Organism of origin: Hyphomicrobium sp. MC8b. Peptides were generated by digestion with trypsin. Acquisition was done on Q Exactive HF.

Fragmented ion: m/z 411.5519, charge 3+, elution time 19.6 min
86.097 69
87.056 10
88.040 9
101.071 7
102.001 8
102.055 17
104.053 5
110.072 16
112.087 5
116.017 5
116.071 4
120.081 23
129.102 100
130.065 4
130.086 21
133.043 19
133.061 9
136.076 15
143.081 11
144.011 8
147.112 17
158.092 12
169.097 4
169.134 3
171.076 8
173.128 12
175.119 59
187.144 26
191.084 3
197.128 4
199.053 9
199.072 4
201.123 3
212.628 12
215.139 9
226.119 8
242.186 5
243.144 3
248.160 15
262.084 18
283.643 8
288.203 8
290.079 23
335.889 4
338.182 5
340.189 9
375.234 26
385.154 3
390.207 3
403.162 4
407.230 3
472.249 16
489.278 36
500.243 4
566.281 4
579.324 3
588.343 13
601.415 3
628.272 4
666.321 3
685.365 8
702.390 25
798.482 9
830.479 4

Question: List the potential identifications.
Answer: C(+57.02)EIKNVNSIR [99%]

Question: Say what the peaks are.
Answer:
86.097  immonium L/I
87.056  immonium N
102.055  immonium E
112.087  immonium R-NH3
133.043  a1
158.092  y1-NH3
173.128  SI-CO internal
175.119  y1
201.123  SI internal
242.186  IK internal
243.144  KN internal
262.084  a2
288.203  y2
290.079  b2
375.234  y3
385.154  b3-H2O
403.162  b3
407.230  y7-NH3²⁺
472.249  y4-NH3
489.278  y4
588.343  y5
628.272  b5-NH3
685.365  y6-NH3
702.390  y6
830.479  y7

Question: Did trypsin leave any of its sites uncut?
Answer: Uncut after K4; total 1.